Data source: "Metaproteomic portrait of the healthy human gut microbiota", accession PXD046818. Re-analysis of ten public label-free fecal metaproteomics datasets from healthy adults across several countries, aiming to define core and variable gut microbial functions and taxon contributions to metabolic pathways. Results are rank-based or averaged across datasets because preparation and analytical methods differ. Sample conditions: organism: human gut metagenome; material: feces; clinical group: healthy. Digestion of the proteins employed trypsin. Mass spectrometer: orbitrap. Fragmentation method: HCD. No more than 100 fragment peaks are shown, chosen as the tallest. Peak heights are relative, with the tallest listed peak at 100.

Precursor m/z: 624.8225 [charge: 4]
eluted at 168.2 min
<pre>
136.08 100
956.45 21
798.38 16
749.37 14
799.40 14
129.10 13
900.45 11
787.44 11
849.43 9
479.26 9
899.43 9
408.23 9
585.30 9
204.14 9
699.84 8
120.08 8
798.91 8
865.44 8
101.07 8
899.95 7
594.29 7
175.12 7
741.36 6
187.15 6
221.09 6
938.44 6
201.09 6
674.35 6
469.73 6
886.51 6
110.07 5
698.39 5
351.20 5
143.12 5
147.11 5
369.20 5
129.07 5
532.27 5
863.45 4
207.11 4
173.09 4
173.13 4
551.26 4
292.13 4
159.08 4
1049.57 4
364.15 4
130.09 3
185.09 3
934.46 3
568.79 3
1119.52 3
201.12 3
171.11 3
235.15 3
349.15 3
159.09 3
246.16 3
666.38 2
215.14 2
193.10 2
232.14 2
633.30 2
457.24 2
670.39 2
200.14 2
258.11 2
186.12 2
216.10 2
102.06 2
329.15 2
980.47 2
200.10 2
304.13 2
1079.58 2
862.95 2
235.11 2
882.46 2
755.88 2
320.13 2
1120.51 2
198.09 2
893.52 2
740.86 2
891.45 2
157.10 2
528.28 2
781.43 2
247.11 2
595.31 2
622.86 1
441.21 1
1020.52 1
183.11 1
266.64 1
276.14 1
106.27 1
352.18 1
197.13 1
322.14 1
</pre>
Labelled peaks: [(101.07, "immonium Q"), (102.06, "immonium E"), (110.07, "immonium H"), (120.08, "immonium F"), (129.07, "internal AG"), (136.08, "immonium Y"), (143.12, "internal GI-CO"), (171.11, "internal GI"), (173.09, "internal EA-CO"), (173.13, "internal TV-CO"), (175.12, "y1"), (183.11, "b2-NH3"), (187.15, "internal IT-CO"), (193.10, "internal GY-CO"), (197.13, "internal IT-H2O"), (200.10, "internal AQ"), (200.14, "b2"), (201.09, "internal EA"), (201.12, "internal TV"), (215.14, "internal IT"), (221.09, "internal GY"), (232.14, "y2"), (258.11, "internal QE"), (266.64, "y4++"), (329.15, "internal AQE"), (369.20, "y3"), (457.24, "b4"), (528.28, "b5"), (532.27, "y4"), (568.79, "y9++"), (585.30, "b6"), (670.39, "a7"), (698.39, "b7"), (699.84, "y11++"), (740.86, "y12-NH3++"), (749.37, "y12++"), (781.43, "b8-H2O"), (798.91, "y13++"), (849.43, "y14++"), (865.44, "y7"), (891.45, "y15-NH3++"), (899.95, "y15++"), (900.45, "y15++ iso1"), (980.47, "y8"), (1020.52, "y18++")]
Candidate: KAQEAGITTVVFDRN[Deamidated]GYLYHGR (99%)
Molecular formula: C111H170N32O34
Explained intensity: 55%
Observed mass: 2495.261 Da
Order not fixed by the main ion series: K1-A2, Q3-E4, F12-D13, G16-L18